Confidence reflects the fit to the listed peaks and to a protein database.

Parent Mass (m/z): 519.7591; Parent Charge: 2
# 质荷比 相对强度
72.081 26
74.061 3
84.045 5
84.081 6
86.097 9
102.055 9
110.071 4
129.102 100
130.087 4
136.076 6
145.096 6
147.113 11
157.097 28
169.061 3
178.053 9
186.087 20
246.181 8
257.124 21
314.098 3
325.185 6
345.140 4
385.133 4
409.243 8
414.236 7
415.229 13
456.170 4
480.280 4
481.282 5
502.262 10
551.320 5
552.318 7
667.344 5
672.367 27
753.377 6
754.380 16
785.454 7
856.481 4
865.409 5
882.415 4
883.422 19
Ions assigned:
147.113  y1
246.181  y2
409.243  y3
480.280  y4
551.320  y5
753.377  y7
882.415  y8
157.097  b2
130.087  y1-NH3
129.102  a2
345.140  internal-SDAA
72.081  V immonium
84.045  E-H2O immonium
84.081  K-NH3 immonium
102.055  E immonium
136.076  Y immonium
Interpretation: GVESDAAYVK (confidence 99%)
Formula: C45H71N11O17
Share of listed intensity explained: 52%
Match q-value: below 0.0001
Protein: AB hydrolase-1 domain-containing protein (RAM_16570, A0A9R0NW96)
Observed mass: 1037.504 Da

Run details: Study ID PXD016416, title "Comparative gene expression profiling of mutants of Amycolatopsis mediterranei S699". Species sampled: Amycolatopsis mediterranei S699. Sample conditions: material: cells. Proteins were proteolysed with trypsin. Spectra from Q Exactive.